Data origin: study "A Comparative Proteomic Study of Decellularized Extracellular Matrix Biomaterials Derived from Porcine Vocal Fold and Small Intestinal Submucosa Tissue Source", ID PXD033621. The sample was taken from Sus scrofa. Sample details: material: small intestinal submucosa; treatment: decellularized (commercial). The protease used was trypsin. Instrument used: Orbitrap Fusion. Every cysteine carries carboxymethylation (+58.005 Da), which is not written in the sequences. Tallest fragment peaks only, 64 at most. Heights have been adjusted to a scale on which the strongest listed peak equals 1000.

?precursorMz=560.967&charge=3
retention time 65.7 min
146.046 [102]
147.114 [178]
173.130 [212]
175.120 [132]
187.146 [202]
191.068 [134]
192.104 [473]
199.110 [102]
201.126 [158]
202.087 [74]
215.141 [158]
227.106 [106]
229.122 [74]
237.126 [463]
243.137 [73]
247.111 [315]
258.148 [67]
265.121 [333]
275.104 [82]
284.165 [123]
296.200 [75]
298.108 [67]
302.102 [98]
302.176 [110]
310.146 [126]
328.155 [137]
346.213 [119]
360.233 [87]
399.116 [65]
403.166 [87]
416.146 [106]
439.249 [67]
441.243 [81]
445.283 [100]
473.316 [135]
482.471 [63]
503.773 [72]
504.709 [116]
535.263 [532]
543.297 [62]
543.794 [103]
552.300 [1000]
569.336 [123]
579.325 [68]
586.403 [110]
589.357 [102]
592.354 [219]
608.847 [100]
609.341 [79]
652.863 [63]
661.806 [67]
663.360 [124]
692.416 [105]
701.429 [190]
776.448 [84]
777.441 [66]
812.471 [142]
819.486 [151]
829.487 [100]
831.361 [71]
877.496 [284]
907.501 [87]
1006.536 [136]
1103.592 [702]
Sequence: YTISIPETLKPQM[Dioxidation]K 90%
Modified residues: dioxidation on M13; Calculated monoisotopic mass: 1679.8804 Da; Intensity explained: 61%; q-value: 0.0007; From protein: Cytoplasmic aconitate hydratase (ACO1, A0A8D1WH67); Protein's organism: Sus scrofa
Annotated peaks: 147.114 is y1, 173.130 is int IS-CO, 187.146 is int TI-CO, 199.110 is int PE-CO, 201.126 is int IS, 215.141 is int TI, 227.106 is int PE, 237.126 is a2, 247.111 is b2-H2O, 265.121 is b2, 284.165 is int TIS-H2O, 302.176 is int TIS, 310.146 is y2, 328.155 is int PET, 439.249 is y7(2+), 441.243 is int IPET, 503.773 is y8(2+), 535.263 is y4, 543.297 is y9-H2O(2+), 543.794 is y9-NH3(2+), 552.300 is y9(2+), 569.336 is int PETLK, 608.847 is y10(2+), 663.360 is y5, 776.448 is y6, 877.496 is y7, 1006.536 is y8, 1103.592 is y9